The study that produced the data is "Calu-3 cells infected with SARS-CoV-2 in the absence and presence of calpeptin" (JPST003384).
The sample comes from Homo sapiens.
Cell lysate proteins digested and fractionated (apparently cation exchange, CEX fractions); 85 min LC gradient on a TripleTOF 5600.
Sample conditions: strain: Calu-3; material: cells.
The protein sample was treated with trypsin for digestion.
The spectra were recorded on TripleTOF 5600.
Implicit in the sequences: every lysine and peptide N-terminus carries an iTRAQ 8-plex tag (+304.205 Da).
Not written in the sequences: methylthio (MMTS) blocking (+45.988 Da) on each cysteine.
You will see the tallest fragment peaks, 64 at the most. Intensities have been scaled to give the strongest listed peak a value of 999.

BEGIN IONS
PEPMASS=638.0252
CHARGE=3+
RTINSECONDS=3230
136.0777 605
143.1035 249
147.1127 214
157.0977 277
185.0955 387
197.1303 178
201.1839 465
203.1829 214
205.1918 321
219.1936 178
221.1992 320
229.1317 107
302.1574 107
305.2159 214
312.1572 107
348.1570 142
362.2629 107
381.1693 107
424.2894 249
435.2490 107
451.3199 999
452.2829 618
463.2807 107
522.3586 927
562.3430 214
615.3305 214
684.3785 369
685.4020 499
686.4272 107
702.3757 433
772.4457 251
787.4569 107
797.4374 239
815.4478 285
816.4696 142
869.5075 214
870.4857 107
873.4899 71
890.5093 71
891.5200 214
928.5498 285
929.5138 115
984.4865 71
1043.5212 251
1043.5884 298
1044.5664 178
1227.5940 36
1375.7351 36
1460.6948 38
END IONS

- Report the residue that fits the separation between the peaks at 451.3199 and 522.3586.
  A residue mass of 71.0371, that of alanine (A), matches the observed gap of 71.0387.

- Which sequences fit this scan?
  FYSLLDPSYAK
Confidence: 0.99

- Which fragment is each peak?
  - 136.0777: imm Y
- 305.2159: intact tag
- 348.1570: int(PSY)
- 424.2894: a1
- 435.2490: y5(2+)
- 451.3199: y1
- 452.2829: b1
- 522.3586: y2
- 684.3785: b3-H2O
- 702.3757: b3
- 772.4457: y4
- 797.4374: b4-H2O
- 815.4478: b4
- 869.5075: y5
- 928.5498: b5
- 1043.5884: b6